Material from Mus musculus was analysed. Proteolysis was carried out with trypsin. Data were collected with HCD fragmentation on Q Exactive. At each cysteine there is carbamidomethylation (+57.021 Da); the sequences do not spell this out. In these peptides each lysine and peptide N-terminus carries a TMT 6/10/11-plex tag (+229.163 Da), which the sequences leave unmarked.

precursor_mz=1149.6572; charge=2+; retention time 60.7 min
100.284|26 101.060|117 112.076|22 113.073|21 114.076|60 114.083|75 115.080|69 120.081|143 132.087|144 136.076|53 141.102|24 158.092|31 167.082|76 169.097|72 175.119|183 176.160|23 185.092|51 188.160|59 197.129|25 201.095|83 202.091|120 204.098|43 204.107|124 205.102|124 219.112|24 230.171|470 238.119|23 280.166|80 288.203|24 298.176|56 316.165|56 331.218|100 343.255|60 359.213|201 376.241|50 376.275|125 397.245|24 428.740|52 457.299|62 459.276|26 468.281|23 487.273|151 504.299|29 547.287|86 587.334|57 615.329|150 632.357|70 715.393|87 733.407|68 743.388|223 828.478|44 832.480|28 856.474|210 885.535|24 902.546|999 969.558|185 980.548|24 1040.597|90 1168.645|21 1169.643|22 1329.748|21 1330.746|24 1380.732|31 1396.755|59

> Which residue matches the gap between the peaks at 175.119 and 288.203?
Delta = 113.084; match: leucine or isoleucine (L/I) (residue mass 113.084).

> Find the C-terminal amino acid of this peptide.
Arginine (R)

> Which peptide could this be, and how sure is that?
EQQQLLAQLDPSLVAFLR (99%)

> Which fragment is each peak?
120.081	F immonium
158.092	y1-NH3
167.082	int(PS-H2O)
175.119	y1
185.092	int(PS)
219.112	int(AF)
230.171	intact tag
280.166	int(PSL-H2O)
288.203	y2
298.176	int(PSL)
331.218	a1
359.213	b1
397.245	int(PSLV)
459.276	a2
468.281	int(PSLVA)
487.273	b2
587.334	a3
615.329	b3
715.393	a4
743.388	b4
828.478	a5
856.474	b5
902.546	y8
969.558	b6
1040.597	b7
1168.645	b8
1169.643	b8 iso1
1329.748	y12
1330.746	y12 iso1
1396.755	b10

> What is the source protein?
RNA polymerase II-associated protein 1 (Rpap1, Q80TE0), residues 246 to 263.

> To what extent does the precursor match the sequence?
Since the calculated m/z is 1149.6546, the error works out to +2.3 ppm.

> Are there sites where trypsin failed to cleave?
Missed cleavages: none.